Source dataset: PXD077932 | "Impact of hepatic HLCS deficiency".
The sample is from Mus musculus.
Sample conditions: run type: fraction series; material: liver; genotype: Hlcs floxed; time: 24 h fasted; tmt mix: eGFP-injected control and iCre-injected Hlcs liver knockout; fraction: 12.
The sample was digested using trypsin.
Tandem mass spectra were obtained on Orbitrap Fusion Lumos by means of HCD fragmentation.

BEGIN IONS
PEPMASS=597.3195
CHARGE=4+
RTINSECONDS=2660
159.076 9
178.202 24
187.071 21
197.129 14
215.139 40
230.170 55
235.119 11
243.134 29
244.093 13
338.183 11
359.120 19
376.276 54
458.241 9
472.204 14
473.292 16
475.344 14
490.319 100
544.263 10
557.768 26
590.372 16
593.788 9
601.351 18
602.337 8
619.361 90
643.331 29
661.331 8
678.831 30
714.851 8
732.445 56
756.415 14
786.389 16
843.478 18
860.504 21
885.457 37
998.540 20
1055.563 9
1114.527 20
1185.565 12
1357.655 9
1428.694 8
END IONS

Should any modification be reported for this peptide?
Yes, record a TMT 6/10/11-plex tag on K20.

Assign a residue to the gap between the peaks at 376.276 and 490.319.
The observed gap, 114.043, agrees with the residue mass of asparagine (N), 114.043.

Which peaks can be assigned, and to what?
{"internal GE-28": 159.08, "internal GE": 187.07, "a(2)": 215.14, "whole tag": 230.17, "internal PH": 235.12, "b(2)": 243.13, "internal EN": 244.09, "internal GEGD": 359.12, "y(1)": 376.28, "y(2)-17": 473.29, "y(2)": 490.32, "internal PHHTA": 544.26, "y(3)-18": 601.35, "y(3)-17": 602.34, "y(3)": 619.36, "internal PHHTAV": 643.33, "b(13)^2+": 678.83, "y(4)": 732.45, "b(7)": 786.39, "y(5)-17": 843.48, "y(5)": 860.50, "b(8)": 885.46, "b(9)": 998.54, "b(10)": 1055.56}

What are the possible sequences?
IEPHHTAVLGEGDAVQLENK[+229.1629]
Estimated confidence: 99%
Competing matches: none in contention

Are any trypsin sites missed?
No missed sites.

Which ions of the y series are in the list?
y1, y2, y3, y4 and y5.

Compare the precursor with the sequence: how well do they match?
Calculated m/z: 597.3196; error: -0.1 ppm.